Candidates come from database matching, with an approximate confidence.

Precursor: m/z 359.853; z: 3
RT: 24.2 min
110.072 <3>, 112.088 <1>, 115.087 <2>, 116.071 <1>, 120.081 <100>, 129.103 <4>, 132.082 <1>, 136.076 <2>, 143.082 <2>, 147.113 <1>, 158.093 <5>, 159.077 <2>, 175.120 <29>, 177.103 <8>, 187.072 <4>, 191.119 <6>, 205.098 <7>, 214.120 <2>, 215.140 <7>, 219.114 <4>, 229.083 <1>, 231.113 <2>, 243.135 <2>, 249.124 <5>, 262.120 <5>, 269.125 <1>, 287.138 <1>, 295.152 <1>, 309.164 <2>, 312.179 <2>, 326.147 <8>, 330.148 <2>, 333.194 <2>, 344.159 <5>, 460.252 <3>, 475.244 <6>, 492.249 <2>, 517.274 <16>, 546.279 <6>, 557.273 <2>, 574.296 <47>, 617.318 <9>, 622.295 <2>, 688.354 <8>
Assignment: LEFAAAYHR, probability 99%
Mods: none
Cleavages seen: 7 of 8
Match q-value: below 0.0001
Fragment ions:
mz,ion
110.072,H immonium
112.088,R-17 immonium
115.087,AA-28 internal
120.081,F immonium
136.076,Y immonium
143.082,AA internal
158.093,y1-17
175.120,y1
191.119,FA-28 internal
214.120,AAA internal
215.140,a2
219.114,FA internal
243.135,b2
295.152,y2-17
309.164,y5^2+
312.179,y2
475.244,y3
546.279,y4
617.318,y5
688.354,y6

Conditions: Proteins were proteolysed with trypsin. Fragmentation: HCD.